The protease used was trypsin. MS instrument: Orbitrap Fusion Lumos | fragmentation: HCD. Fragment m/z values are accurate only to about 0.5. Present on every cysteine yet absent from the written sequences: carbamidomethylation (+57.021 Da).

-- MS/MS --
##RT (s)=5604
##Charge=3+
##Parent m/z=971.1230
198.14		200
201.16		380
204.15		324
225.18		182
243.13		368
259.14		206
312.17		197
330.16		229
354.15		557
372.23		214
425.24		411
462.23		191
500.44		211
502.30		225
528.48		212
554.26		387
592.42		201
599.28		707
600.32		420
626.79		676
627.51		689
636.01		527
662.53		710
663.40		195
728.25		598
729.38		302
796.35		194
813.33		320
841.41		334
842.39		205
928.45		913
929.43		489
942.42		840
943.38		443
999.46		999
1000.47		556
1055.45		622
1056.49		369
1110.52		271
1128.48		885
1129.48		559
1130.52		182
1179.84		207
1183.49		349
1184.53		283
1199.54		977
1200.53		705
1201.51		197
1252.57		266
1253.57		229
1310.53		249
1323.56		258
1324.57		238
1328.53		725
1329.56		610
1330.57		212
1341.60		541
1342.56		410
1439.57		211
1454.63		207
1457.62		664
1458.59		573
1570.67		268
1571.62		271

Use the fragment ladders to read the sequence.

Neutral precursor mass: 2910.347 Da, from m/z 971.1230 at charge 3+.

y ladder from the C-terminus, baseline water + proton = 19.018:
y2 204.15: +185.13 = a gap, perhaps A + N, or G + K/Q
y4 462.23: +258.08 = possibly E + E
y5 599.28: +137.05 = H
y6 728.25: +128.97 = E
y7 841.41: +113.16 = L/I
y8 928.45: +87.04 = S
y9 999.46: +71.01 = A
y10 1128.48: +129.02 = E
y11 1199.54: +71.06 = A
y12 1328.53: +128.99 = E
y13 1457.62: +129.09 = E
y14 1570.67: +113.05 = L/I
Spacing between the final y ion and MH+: 1340.68 = a gap of unknown composition

The b series is read from the N-terminus and starts from a proton (1.007):
b2 225.18: +224.17 = a gap, perhaps H + S
b3 354.15: +128.97 = E
b4 425.24: +71.09 = A
b5 554.26: +129.02 = E
b7 813.33: +259.07 = a gap, perhaps C(+57.02) + V, or K/Q + M
b8 942.42: +129.09 = E
b9 1055.45: +113.03 = L/I
b10 1183.49: +128.04 = K/Q
b12 1341.60: +158.11 = a gap, perhaps A + S, or G + T
b13 1454.63: +113.03 = L/I

Partial sequence: [224.17 Da]EAE[259.07 Da]EL(K/Q)[158.11 Da]LEEAEASLEH[258.08 Da][185.13 Da]. L = Leu or Ile.

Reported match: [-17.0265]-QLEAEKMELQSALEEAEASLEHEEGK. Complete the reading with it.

[-17.0265]-QL weighs 224.116, for the gap of 224.17.
KM weighs 259.135, for the gap of 259.07.
SA weighs 158.069, for the gap of 158.11.
EE weighs 258.085, for the gap of 258.08.
GK weighs 185.116, for the gap of 185.13.
Total: 2910.344 Da calculated, 2910.347 Da from the precursor.

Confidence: 99%
Assigned peaks: y2+ 204.15 | b2+ 225.18 | b3+ 354.15 | b4+ 425.24 | y4+ 462.23 | y9++ 500.44 | b9++ 528.48 | b5+ 554.26 | b10++ 592.42 | y5+ 599.28 | b11++ 636.01 | y6+ 728.25 | b7-NH3+ 796.35 | b7+ 813.33 | y7+ 841.41 | y7+ 13C 842.39 | y8+ 928.45 | y8+ 13C 929.43 | b8+ 942.42 | b8+ 13C 943.38 | y9+ 999.46 | y9+ 13C 1000.47 | b9+ 1055.45 | b9+ 13C 1056.49 | y10-H2O+ 1110.52 | y10+ 1128.48 | y10+ 13C 1129.48 | y21++ 1179.84 | b10+ 1183.49 | b10+ 13C 1184.53 | y11+ 1199.54 | y11+ 13C 1200.53 | b11-H2O+ 1252.57 | y12-H2O+ 1310.53 | b12-H2O+ 1323.56 | y12+ 1328.53 | y12+ 13C 1329.56 | b12+ 1341.60 | b12+ 13C 1342.56 | y13-H2O+ 1439.57 | b13+ 1454.63 | y13+ 1457.62 | y13+ 13C 1458.59 | y14+ 1570.67 | y14+ 13C 1571.62